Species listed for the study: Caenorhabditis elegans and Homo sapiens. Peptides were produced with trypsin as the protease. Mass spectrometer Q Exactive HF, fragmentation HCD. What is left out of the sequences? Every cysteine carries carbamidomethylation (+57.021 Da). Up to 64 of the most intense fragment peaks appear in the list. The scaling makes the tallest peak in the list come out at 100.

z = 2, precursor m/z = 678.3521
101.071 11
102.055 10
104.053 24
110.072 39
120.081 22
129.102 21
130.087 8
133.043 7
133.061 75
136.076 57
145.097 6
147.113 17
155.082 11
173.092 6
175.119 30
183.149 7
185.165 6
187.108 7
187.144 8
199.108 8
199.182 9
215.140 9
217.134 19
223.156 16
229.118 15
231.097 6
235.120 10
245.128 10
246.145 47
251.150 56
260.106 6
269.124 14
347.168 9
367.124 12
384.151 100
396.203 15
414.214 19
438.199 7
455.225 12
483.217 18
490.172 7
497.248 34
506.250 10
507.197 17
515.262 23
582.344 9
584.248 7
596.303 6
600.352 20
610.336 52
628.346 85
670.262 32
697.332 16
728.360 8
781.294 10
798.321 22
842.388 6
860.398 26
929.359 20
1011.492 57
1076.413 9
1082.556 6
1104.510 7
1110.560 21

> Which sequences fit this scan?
{"HLYTLPGNDVIN": "99%"}

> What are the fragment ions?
{"133.06": "y1+", "246.15": "y2+", "728.36": "y7+", "251.15": "b2+", "414.21": "b3+", "515.26": "b4+", "628.35": "b5+", "1011.49": "b9+", "506.25": "b9++", "1110.56": "b10+", "229.12": "y2-NH3+", "396.20": "b3-H2O+", "497.25": "b4-H2O+", "610.34": "b5-H2O+", "223.16": "a2+", "600.35": "a5+", "155.08": "PG internal", "187.14": "TL-CO internal", "215.14": "TL internal", "269.12": "PGN internal", "384.15": "PGND internal", "483.22": "PGNDV internal", "596.30": "PGNDVI internal", "110.07": "immonium H", "136.08": "immonium Y"}

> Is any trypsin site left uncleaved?
No missed cleavages.

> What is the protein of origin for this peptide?
Small ribosomal subunit protein RACK1 (rack-1, Q21215, Caenorhabditis elegans), residues 232 to 243.